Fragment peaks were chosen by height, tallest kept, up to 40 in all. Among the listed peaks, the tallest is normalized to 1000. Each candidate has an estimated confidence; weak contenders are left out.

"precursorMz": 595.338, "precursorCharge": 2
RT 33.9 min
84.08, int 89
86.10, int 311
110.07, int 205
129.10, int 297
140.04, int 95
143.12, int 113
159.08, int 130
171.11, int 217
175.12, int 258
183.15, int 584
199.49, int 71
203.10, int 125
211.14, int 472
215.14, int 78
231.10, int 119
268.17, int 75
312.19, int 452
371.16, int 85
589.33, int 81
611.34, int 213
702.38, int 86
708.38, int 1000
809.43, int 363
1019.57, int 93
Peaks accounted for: 708.38 is y8 | 183.15 is PL-CO internal | 211.14 is PL internal | 312.19 is PLT internal | 809.43 is y9 | 86.10 is imm L/I | 175.12 is y1 | 171.11 is b2 | 611.34 is y7 | 143.12 is a2 | 1019.57 is y11 | 215.14 is LT internal | 268.17 is b3
Peptide matches:
  AVPLTPPGGPGAR, 0.99
Mods: none
Molecular formula: C53H88N16O15
Theoretical neutral mass: 1188.6615 Da
Measured neutral mass: 1188.661 Da
Order taken from the database: A1-V2, P7-A12

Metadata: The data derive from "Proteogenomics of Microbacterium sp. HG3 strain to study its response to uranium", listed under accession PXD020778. The biological material was derived from Microbacterium sp. Sample conditions: strain: HG3. The peptides come from proteins digested with trypsin. Measured on Q Exactive HF.